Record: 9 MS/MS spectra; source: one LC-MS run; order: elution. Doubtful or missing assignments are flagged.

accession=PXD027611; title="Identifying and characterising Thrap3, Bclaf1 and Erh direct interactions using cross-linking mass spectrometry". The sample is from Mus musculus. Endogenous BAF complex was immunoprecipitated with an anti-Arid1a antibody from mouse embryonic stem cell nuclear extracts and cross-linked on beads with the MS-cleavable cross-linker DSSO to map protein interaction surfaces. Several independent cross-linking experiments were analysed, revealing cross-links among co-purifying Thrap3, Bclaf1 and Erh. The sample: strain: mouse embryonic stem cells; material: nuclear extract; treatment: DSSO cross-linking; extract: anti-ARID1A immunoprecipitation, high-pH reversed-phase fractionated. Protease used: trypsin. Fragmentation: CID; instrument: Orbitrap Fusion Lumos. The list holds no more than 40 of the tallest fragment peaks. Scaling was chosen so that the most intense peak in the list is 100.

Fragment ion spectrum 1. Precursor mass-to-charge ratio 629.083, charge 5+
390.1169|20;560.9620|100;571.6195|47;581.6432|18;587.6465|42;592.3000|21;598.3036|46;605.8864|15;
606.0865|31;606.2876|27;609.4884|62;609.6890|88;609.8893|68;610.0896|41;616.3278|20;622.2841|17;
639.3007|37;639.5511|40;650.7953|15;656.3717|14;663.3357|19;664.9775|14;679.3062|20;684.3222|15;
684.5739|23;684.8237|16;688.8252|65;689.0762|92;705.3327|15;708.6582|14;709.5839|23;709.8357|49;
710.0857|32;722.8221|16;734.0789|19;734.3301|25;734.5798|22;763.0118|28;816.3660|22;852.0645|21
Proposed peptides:
#1 AHT(ph)PTPGIYMGRPTHSGGGGGGGGGGGGGGGGGGRR: fair, 65%
#2 AHTPT(ph)PGIYMGRPTHSGGGGGGGGGGGGGGGGGGRR: speculative, 15%
#3 anything else: speculative, 20%
Peak annotations (top candidate): precursor-H3PO4^5 M+1 (609.69); precursor-H3PO4^5 M+2 (609.89); precursor-H3PO4^5 (609.49); precursor-H3PO4^5 M+3 (610.09); y28^3 (763.01); y31^3 (852.06); y20^2 (679.31); b3 (390.12); y7 (616.33); y18^2 (622.28); y21^2 (722.82); y19^2 (650.80); y26^3 (664.98); y27^3 (708.66)

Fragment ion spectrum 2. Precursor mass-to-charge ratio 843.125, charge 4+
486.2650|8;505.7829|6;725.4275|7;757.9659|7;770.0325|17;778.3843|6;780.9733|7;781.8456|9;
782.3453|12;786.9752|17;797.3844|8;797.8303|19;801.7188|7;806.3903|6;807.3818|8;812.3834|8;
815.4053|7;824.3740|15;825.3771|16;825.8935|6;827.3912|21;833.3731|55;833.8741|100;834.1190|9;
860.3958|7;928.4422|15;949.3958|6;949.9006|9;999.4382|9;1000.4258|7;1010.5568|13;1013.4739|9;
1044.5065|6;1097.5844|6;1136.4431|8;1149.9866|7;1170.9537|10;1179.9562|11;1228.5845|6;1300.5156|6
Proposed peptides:
#1 HRGQEDSSRGSDNSSY(ph)DEALSPTSPGPLSVR with an M+1 precursor: speculative, 25%
#2 HRGQEDSSRGSDNS(ph)SYDEALSPTSPGPLSVR with an M+1 precursor: speculative, 5%
#3 HRGQEDSSRGSDNSS(ph)YDEALSPTSPGPLSVR with an M+1 precursor: speculative, 5%
#4 HRGQEDSSRGS(ph)DNSSYDEALSPTSPGPLSVR with an M+1 precursor: speculative, 5%
#5 anything else: tentative, 60%
Peak annotations (top candidate): b21^3 (786.98); y10 (1010.56); b21^2 (1179.96); b21-H2O^2 (1170.95); b20^2 (1136.44); y7 (725.43); b20^3 (757.97); y22-NH3^2 (1149.99); y11 (1097.58); y10^2 (505.78)

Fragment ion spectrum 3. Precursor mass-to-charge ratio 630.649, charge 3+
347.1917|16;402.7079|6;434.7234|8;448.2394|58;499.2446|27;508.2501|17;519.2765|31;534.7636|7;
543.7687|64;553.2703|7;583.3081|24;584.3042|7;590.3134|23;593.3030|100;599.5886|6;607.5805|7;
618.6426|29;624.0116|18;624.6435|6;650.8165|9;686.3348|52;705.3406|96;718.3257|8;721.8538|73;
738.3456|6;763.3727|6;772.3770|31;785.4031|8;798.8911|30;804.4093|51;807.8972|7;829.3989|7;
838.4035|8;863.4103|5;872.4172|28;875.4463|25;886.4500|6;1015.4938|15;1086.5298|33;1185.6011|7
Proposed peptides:
#1 ITGEAFVQFASQELAEK + a sodium ion in place of a proton (+21.982 Da) (site open): speculative, 35%
#2 anything else: fair, 65%
Peak annotations: y7 (804.41); b10 (1086.53); y8 (875.45); y3 (347.19); b9 (1015.49); y15^2 (838.40); y15-H2O^2 (829.40); precursor-H2O^3 (624.64); y7^2 (402.71)

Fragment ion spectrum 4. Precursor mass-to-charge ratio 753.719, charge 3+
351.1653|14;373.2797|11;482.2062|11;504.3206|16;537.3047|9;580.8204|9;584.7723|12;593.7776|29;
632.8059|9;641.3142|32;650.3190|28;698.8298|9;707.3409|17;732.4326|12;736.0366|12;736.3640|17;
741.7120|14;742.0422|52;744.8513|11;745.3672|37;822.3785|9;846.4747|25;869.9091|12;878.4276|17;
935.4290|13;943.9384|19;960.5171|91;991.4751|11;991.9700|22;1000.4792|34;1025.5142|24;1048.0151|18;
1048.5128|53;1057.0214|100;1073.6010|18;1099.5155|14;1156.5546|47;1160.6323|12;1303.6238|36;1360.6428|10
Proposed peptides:
#1 SIVHPSYNSNSLNNDIMLIK: tentative, 40%
#2 anything else: tentative, 60%
Peak annotations: b19^2 (1057.02); y8 (960.52); b19-NH3^2 (1048.51); b18^2 (1000.48); b12-H2O^2 (641.31); b11^2 (593.78); b12^2 (650.32); y7 (846.47); b18-NH3^2 (991.97); b17^2 (943.94); y9 (1073.60); b19-H2O^2 (1048.02); b13^2 (707.34); y4 (504.32); b10 (1099.52); b17-NH3^2 (935.43); y6 (732.43); b11-H2O^2 (584.77); b16-NH3^2 (869.91); y10 (1160.63); y3 (373.28); b18-H2O^2 (991.48); b13-NH3^2 (698.83); y10^2 (580.82); y9^2 (537.30)

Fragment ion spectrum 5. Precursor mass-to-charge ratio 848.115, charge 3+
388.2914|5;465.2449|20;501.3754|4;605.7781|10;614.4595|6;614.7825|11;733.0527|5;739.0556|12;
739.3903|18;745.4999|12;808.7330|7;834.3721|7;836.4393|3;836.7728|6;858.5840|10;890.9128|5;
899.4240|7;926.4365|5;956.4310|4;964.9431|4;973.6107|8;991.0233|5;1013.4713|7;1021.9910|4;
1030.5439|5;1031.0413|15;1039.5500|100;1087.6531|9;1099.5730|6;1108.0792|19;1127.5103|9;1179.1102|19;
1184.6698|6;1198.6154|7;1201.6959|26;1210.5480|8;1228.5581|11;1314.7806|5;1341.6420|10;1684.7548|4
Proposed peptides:
#1 S(fo)IVHPSYNSNTLNNDIMLIKLK: tentative, 45%
#2 (fo)-SIVHPSYNSNTLNNDIMLIKLK: tentative, 40%
#3 anything else: speculative, 15%
Peak annotations (top candidate): y18^2 (1039.55); y10 (1201.70); b4 (465.24); y19^2 (1108.08); y19^3 M+1 (739.39); y18-NH3^2 (1031.04); y19^3 (739.06); y6 (745.50); b11^2 (614.78); b11 (1228.56); b11-H2O^2 (605.78); b12 (1341.64); y7 (858.58); y9 (1087.65); b10 (1127.51); y8 (973.61); b11-H2O (1210.55); b9 (1013.47); b16^2 (899.42); b15-NH3^2 (834.37); b21^2 (1198.62); y19-NH3^2 (1099.57); y10-NH3 (1184.67); y5 (614.46); y3 (388.29); b8 (926.44); y11 (1314.78); y18-H2O^2 (1030.54); y17^2 (991.02); b16-NH3^2 (890.91); b17^2 (964.94); b17-NH3^2 (956.43); b15 (1684.75); y4 (501.38)

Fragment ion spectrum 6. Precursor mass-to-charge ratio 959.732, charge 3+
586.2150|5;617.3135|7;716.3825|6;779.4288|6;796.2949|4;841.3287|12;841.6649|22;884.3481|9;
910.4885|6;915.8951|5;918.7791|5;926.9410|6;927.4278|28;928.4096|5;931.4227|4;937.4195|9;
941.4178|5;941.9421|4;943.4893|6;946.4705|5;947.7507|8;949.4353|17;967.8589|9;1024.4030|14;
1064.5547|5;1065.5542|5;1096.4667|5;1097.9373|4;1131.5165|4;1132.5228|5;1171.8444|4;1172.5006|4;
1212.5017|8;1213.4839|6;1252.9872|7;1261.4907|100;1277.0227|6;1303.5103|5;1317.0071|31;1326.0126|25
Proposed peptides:
#1 IIEPDDFLDDLDDEDYEEDT(ph)PKR: good, 85%
#2 anything else: speculative, 15%
Chemical formula: C120H178N27O53P
Peak annotations: y20^2 (1261.49); y21-H2O^2 (1317.01); y21^2 (1326.01); y20^3 M+1 (841.66); y16^2 (1024.40); y20^3 (841.33); y15^2 (967.86); y21^3 (884.35); y20-H3PO4^2 (1212.50); y20-NH3^2 (1252.99); y21-H3PO4^2 (1277.02); y17^2 (1097.94); y12^2 (796.29)

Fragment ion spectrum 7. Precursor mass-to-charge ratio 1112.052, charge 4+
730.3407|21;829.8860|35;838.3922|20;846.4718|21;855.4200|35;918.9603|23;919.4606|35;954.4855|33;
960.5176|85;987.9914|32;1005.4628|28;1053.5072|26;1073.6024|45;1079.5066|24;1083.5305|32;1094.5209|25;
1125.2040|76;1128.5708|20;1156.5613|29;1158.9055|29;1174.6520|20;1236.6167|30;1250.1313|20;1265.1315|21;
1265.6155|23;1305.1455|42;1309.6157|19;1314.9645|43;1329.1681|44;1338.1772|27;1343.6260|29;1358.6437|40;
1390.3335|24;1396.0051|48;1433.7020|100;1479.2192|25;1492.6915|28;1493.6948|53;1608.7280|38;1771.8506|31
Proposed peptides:
#1 LGEDNINVVEGNEQFIS(fo)ASKSIVHPSYNSNTLNNDIMLIK: speculative, 10%
#2 LGEDNINVVEGNEQFISASKS(fo)IVHPSYNSNTLNNDIMLIK: speculative, 10%
#3 LGEDNINVVEGNEQFISAS(fo)KSIVHPSYNSNTLNNDIMLIK: speculative, 10%
#4 anything else: fair, 70%
Peak annotations (top candidate): b39^3 (1433.70); y8 (960.52); b14-H2O (1493.69); b38^3 (1396.01); y9 (1073.60); y24-NH3^2 (1329.17); b24^2 (1305.15); b8 (855.42); y16^2 M+1 (919.46); b9 (954.49); b10 (1083.53); b16 (1771.85); b23^2 (1236.62); y16^2 (918.96); y7 (846.47); b8-NH3 (838.39); y20-NH3^2 (1128.57); y10 (1174.65)

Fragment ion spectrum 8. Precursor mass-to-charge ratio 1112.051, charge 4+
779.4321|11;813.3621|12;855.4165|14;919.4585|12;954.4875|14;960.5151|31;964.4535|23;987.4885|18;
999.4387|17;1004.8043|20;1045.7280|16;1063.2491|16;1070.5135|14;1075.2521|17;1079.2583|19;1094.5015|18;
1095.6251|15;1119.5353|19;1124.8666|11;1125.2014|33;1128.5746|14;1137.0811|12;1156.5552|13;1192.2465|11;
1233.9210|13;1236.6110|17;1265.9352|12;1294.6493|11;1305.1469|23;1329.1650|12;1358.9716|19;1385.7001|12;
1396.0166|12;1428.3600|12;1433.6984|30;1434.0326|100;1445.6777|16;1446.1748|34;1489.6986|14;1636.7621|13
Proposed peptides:
#1 LGEDNINVVEGNEQFISAS(fo)KSIVHPSYNSNTLNNDIMLIK: speculative, 15%
#2 LGEDNINVVEGNEQFIS(fo)ASKSIVHPSYNSNTLNNDIMLIK: speculative, 15%
#3 LGEDNINVVEGNEQFISASK(fo)SIVHPSYNSNTLNNDIMLIK: speculative, 5%
#4 anything else: fair, 65%
Peak annotations (top candidate): b39^3 M+1 (1434.03); b31^3 M+1 (1125.20); y8 (960.52); b39^3 (1433.70); b24^2 (1305.15); y17^2 (987.49); b23^2 (1236.61); y20-NH3^2 (1128.57); b9 (954.49); b8 (855.42); y20^2 (1137.08); y25-NH3^2 (1385.70); y24-NH3^2 (1329.17); b31^3 (1124.87)

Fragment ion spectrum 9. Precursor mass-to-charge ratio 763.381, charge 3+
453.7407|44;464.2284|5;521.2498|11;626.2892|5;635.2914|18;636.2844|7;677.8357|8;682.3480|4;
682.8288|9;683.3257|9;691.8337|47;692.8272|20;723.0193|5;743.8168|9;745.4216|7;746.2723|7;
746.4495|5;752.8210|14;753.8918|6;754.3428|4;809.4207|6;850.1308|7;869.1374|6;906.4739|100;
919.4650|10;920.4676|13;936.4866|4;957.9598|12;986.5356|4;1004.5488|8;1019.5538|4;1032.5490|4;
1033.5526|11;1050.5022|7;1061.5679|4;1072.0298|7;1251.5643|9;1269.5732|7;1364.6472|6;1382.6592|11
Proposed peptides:
#1 ELFQEMNIELIPPYMIASK and a sodium ion in place of a proton (+21.982 Da), position not fixed by the fragments: tentative, 40%
#2 anything else: tentative, 60%
Peak annotations: y8 (906.47); y8^2 (453.74); b11 (1382.66); b10-H2O (1251.56); b10 (1269.57); y7 (809.42); b11-H2O (1364.65); y9 (1019.55)